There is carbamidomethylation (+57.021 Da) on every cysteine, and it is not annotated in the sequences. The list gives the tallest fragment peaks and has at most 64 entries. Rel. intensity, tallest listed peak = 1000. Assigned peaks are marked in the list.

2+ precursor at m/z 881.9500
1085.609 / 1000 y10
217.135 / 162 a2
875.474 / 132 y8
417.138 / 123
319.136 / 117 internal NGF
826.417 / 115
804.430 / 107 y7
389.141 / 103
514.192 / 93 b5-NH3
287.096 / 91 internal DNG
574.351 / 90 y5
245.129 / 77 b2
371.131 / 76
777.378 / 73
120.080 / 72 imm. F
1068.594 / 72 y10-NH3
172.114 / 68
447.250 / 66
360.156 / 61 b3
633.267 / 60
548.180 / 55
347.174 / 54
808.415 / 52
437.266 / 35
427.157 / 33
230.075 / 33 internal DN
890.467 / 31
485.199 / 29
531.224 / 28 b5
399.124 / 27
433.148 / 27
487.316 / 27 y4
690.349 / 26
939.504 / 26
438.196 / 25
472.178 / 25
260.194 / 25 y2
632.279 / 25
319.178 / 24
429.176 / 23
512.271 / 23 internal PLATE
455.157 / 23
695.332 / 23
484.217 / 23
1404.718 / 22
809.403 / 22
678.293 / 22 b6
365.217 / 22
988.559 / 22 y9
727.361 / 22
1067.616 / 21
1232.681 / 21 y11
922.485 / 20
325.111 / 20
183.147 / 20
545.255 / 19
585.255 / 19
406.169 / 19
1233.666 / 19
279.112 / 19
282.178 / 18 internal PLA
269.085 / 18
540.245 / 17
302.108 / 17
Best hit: MLDNGFPLATESNILK
Estimated confidence: 0.99
Calculated mass: 1761.8971 Da | Precursor mass error: -6.6 ppm | Bond coverage: 10 of 15 | Measured neutral mass: 1761.885 Da | Order taken from the database: M1-L2, N4-G5, T10-E11, N13-I14, L15-K16

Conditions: Taxonomy: Homo sapiens. Acquired with HCD fragmentation.